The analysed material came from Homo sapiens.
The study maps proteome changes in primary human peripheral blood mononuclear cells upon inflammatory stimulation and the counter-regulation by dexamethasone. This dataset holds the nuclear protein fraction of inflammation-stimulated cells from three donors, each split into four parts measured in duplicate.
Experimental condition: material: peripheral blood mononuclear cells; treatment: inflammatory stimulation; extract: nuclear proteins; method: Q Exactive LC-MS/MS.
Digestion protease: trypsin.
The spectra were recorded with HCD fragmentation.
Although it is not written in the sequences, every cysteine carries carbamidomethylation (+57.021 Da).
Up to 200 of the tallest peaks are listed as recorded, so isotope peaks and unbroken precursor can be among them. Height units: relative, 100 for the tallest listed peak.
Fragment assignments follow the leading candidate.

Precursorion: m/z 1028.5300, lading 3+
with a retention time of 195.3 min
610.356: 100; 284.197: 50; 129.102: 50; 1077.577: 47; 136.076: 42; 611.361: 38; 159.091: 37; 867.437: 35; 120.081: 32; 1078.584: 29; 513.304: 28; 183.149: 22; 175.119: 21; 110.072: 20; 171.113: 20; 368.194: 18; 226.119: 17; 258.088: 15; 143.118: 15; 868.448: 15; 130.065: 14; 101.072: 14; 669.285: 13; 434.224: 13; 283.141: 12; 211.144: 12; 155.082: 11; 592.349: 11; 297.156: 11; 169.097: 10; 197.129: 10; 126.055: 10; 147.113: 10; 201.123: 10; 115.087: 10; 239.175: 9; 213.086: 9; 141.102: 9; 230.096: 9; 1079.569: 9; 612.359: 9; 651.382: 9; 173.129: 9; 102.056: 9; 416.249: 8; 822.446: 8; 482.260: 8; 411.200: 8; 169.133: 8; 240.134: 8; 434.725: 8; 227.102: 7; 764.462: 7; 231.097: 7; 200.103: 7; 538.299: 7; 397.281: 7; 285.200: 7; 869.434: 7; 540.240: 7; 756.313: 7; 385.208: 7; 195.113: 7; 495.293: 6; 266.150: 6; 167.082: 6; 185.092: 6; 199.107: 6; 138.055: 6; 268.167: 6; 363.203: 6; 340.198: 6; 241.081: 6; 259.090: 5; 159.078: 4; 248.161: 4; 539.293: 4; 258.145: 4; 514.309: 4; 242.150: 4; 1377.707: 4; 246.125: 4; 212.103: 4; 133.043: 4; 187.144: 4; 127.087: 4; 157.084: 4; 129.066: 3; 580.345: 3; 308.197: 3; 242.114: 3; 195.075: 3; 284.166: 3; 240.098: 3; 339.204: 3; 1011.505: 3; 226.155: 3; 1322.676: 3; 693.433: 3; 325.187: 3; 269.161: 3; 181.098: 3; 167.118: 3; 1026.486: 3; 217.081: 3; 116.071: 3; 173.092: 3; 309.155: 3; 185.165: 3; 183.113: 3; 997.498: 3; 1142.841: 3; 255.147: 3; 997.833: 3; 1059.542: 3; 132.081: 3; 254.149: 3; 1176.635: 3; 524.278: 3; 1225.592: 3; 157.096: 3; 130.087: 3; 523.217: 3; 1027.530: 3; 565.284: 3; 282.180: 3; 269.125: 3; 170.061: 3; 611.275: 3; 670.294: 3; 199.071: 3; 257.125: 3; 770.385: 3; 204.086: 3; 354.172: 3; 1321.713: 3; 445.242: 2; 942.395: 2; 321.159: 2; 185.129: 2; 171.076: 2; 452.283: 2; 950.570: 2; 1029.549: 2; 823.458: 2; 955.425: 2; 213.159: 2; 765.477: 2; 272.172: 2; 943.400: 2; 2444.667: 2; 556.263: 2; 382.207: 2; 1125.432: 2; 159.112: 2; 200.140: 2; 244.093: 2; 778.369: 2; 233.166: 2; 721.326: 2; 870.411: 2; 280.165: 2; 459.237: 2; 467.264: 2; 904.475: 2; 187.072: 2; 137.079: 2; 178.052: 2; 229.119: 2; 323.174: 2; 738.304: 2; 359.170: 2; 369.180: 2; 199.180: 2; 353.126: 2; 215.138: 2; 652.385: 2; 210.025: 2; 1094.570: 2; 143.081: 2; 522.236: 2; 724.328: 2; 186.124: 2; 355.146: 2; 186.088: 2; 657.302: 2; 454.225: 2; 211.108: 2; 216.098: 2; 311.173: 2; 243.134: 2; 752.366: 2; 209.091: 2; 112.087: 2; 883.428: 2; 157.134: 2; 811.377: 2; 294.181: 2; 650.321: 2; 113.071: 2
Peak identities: [(101.07, "Q immonium"), (102.06, "E immonium"), (116.07, "y2-NH3^2+"), (129.10, "y1-H2O"), (130.09, "y1-NH3"), (133.04, "C(cam) immonium"), (143.12, "a2"), (147.11, "y1"), (159.09, "W immonium"), (171.11, "b2"), (200.10, "int AGA"), (226.12, "int PAG"), (240.13, "int AAP"), (248.16, "y2"), (266.15, "int PPA"), (282.18, "int LPA"), (283.14, "int PGQ"), (284.20, "b3"), (285.20, "b3 isotope"), (297.16, "int PAGA"), (308.20, "int PLP"), (339.20, "int LPAG"), (355.15, "int PCP"), (363.20, "int PPPA"), (368.19, "int PAGAA"), (397.28, "b4"), (411.20, "int PGQQ"), (416.25, "y4"), (434.22, "y8^2+"), (434.73, "y8^2+ isotope"), (495.29, "y5-H2O"), (513.30, "y5"), (514.31, "y5 isotope"), (539.29, "y10^2+"), (540.24, "int PGQQE"), (565.28, "int PLPCP"), (592.35, "y6-H2O"), (610.36, "y6"), (611.36, "y6 isotope"), (612.36, "y6 2nd isotope"), (669.29, "int PGQQEE"), (670.29, "int PGQQEE isotope"), (693.43, "b8"), (764.46, "b9"), (770.39, "y7"), (867.44, "y8"), (1077.58, "y10"), (1078.58, "y10 isotope"), (1176.64, "y11")]
Top candidate: GLLLPAGAAPGQQEESWGGSVPLPCPPPATK with an M+1 precursor
Confidence: 0.90
Next best: none in contention
PTMs: only the fixed ones
Elemental formula: C138H216N36O42S
Theoretical neutral mass: 3081.5594 Da
Protein's organism: Homo sapiens
Observed mass: 3082.568 Da (M+1 peak)